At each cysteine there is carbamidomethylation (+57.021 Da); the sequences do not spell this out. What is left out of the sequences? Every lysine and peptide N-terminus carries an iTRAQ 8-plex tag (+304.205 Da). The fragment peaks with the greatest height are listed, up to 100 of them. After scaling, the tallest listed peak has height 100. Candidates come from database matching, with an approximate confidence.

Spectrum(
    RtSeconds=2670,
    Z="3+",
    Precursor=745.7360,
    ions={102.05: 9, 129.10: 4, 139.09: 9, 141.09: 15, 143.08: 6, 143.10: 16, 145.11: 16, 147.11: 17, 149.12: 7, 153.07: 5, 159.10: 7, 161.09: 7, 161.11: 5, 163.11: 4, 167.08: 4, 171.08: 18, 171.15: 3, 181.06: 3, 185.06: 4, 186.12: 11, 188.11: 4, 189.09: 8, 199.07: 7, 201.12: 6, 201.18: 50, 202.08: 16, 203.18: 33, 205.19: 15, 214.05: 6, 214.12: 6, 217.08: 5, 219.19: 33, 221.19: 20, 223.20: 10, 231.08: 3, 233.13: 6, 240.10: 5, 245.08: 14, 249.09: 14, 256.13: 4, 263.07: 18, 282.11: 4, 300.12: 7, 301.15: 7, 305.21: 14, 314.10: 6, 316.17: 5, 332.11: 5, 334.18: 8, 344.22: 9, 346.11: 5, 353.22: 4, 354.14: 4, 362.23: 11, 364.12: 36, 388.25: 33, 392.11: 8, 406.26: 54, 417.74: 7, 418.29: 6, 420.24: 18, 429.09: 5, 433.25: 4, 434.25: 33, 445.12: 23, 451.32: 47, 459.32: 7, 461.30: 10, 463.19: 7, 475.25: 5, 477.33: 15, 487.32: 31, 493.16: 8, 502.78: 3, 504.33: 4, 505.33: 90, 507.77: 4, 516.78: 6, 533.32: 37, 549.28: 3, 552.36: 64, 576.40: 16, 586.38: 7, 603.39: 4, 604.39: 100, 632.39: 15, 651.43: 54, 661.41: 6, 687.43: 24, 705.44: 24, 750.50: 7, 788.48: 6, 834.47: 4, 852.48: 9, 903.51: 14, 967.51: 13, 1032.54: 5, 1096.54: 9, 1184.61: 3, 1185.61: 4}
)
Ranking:
  TVVTM(ox)DESTSNVVTK (0.99)
Modified residues: oxidation on M5
Formula: C80[13C]14H163N23[15N]2O34S
Calculated mass: 2234.1925 Da
Mass error: -2.8 ppm
Share of listed intensity explained: 48%
Cleavages seen: 11 of 14
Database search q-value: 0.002
Residues the ladder does not order: S8-N11
Interpreted peaks:
604.39: b3+
505.33: b2+
552.36: y2+
406.26: b1+
651.43: y3+
451.32: y1+
364.12: internal-TM(ox)D
487.32: b2-H2O+
705.44: b4+
687.43: b4-H2O+
576.40: a3+
477.33: a2+
305.21: intact tag
903.51: b6-CH4SO+
967.51: b6+
852.48: b5+
102.05: immonium E
1096.54: b7+
392.11: internal-M(ox)DE
493.16: internal-TM(ox)DE
301.15: internal-SNV
750.50: y4+
586.38: b3-H2O+
463.19: internal-VTM(ox)D
314.10: internal-DES-H2O
788.48: b5-CH4SO+
1032.54: b7-CH4SO+
332.11: internal-DES
346.11: internal-TM(ox)D-H2O
834.47: b5-H2O+

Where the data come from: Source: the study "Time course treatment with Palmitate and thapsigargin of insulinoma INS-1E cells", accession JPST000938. Species of origin: Rattus rattus. Sample conditions: material: INS-1E insulinoma cells; strain: INS-1E. The proteins were cleaved with trypsin. Fragmentation was carried out by HCD, with LTQ Orbitrap Velos as the instrument.